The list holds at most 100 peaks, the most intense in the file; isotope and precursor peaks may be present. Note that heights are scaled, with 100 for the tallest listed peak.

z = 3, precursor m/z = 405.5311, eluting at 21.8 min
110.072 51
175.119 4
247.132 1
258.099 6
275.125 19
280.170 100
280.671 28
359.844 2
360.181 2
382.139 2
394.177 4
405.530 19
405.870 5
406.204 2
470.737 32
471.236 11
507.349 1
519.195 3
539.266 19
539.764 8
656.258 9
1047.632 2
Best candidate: HHHEDVRER
Match confidence: almost certain
PTMs: none
Calculated mass: 1213.5701 Da
Precursor error: +1.2 ppm
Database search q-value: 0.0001
From protein: Exopolyphosphatase (ppx, Q88CG5)
Position in protein: 309-317
Observed mass: 1213.571 Da
Peak assignments: 280.170 y4++, 110.072 imm. H, 470.737 y7++, 280.671 y4++ isotope, 275.125 b2, 539.266 y8++, 405.530 precursor+++, 471.236 y7++ isotope, 656.258 b5, 539.764 y8++ isotope, 394.177 b3-H2O, 175.119 y1, 519.195 internal HHED, 360.181 y8+++ isotope, 382.139 internal HED, 359.844 y8+++, 247.132 a2

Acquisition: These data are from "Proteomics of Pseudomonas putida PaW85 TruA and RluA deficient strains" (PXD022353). Sample species: Pseudomonas putida KT2440. Experimental condition: strain: PaW85 (KT2440 isogenic); material: whole cells; genotype: truA deletion; medium: M9 glucose + casamino acids; time: mid-log phase. Proteins were proteolysed with trypsin. Instrument of acquisition: LTQ Orbitrap XL.